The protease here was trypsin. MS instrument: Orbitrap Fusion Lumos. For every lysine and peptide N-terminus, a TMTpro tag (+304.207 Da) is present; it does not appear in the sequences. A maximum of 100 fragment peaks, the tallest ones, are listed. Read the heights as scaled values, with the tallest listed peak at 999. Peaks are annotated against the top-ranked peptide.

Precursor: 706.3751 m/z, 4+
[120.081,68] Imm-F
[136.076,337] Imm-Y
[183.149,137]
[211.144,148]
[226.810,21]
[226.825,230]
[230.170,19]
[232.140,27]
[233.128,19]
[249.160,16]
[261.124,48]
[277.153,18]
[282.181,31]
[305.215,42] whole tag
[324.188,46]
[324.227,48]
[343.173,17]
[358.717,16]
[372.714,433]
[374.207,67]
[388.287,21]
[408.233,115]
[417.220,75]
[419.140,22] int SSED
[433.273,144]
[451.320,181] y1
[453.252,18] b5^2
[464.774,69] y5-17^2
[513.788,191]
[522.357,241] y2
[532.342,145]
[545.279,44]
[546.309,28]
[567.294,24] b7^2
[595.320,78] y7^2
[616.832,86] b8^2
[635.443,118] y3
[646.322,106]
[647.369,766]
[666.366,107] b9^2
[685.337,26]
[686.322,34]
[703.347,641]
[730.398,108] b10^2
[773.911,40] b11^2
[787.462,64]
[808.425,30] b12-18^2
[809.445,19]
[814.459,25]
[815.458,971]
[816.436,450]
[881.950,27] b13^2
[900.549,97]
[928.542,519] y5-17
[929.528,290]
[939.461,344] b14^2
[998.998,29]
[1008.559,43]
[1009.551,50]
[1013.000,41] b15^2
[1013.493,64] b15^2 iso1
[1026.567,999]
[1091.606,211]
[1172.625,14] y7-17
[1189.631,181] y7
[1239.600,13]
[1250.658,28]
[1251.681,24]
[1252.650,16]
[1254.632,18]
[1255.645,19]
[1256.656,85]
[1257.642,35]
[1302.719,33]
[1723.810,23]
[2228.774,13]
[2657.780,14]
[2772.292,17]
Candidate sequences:
1. ANQMRPMVVQSSEDFYLAK	99%
Modified residues: only the fixed ones
Precursor error: -1.4 ppm
Neutral mass: 2821.471 Da